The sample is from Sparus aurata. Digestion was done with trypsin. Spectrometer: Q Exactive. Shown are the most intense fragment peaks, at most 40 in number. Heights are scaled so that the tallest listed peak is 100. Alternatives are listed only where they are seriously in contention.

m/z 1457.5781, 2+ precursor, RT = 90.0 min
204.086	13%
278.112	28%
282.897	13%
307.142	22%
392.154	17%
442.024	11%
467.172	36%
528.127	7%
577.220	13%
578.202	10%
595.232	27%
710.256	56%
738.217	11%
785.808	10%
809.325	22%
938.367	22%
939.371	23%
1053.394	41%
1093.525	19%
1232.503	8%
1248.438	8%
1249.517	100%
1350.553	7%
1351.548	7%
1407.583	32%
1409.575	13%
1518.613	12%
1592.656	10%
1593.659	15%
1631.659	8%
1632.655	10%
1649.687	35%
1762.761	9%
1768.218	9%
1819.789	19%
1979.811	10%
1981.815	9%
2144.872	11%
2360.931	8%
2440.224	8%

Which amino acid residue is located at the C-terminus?
Lysine, K.

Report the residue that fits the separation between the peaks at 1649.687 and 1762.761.
The gap amounts to 113.074; the matching residue is leucine or isoleucine (L/I) at residue mass 113.084.

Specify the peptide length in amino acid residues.
Length: 25 residues.

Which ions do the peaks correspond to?
278.112 is b2; 307.142 is y2; 392.154 is b3; 467.172 is y3; 577.220 is y4-H2O; 578.202 is y4-NH3; 595.232 is y4; 710.256 is y5; 809.325 is y6; 938.367 is y7; 939.371 is y7 M+1; 1053.394 is y8; 1248.438 is b10-NH3; 1249.517 is y10; 1350.553 is y11; 1351.548 is y11 M+1; 1407.583 is y12; 1518.613 is y13-NH3; 1592.656 is y14; 1593.659 is y14 M+1; 1631.659 is y15-H2O; 1632.655 is y15-NH3; 1649.687 is y15; 1762.761 is y16; 1819.789 is y17; 1979.811 is y18

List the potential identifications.
YNNYGC[Carbamidomethyl]YC[Carbamidomethyl]GLGGQGTPVDEVDQC[Carbamidomethyl]C[Carbamidomethyl]K
Confidence: almost certain
Runners-up: none found

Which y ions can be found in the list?
y2, y3, y4, y5, y6, y7, y8, y10, y11, y12, y14, y15, y16, y17 and y18.

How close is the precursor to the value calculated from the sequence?
A theoretical m/z of 1457.5804 puts the error at -1.6 ppm.